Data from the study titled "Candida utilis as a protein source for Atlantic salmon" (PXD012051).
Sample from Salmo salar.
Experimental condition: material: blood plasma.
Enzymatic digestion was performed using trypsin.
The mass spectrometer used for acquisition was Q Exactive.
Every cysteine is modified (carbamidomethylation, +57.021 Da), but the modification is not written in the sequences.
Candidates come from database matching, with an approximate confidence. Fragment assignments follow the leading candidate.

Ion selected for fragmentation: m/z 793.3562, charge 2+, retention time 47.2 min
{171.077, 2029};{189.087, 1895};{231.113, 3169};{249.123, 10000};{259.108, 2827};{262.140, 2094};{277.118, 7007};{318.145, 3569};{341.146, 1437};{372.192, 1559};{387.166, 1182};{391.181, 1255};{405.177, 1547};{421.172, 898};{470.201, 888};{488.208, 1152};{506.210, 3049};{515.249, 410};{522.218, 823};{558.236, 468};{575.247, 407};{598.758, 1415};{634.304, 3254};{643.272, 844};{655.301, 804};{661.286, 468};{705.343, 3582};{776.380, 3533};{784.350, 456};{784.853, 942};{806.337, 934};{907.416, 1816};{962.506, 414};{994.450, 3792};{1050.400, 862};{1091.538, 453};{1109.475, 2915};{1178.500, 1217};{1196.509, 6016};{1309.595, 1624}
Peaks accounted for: 249.12 is a2; 259.11 is b2-H2O; 262.14 is y2; 277.12 is b2; 372.19 is b3-H2O; 391.18 is y3; 506.21 is y4; 598.76 is y11^2; 634.30 is y5; 655.30 is y12^2; 661.29 is b6-H2O; 705.34 is y6; 776.38 is y7; 784.35 is precursor-H2O^2; 907.42 is y8; 994.45 is y9; 1109.48 is y10; 1178.50 is b11-NH3; 1196.51 is y11; 1309.60 is y12
Top hit: EFLSDSMAAKDEDK
Estimated confidence: very strong
Mods: none | Formula: C66H104N16O27S | Theoretical neutral mass: 1584.6978 Da | Matched intensity: 71% | Bonds covered: 11 of 13 | Protein: EGF-like domain-containing protein (LOC106606371, A0A1S3S0Q1) | Position in protein: 152-165 | Taxon: Salmo salar | Precursor neutral mass: 1584.698 Da | Stretches of unproven order: E1-F2, D13-K14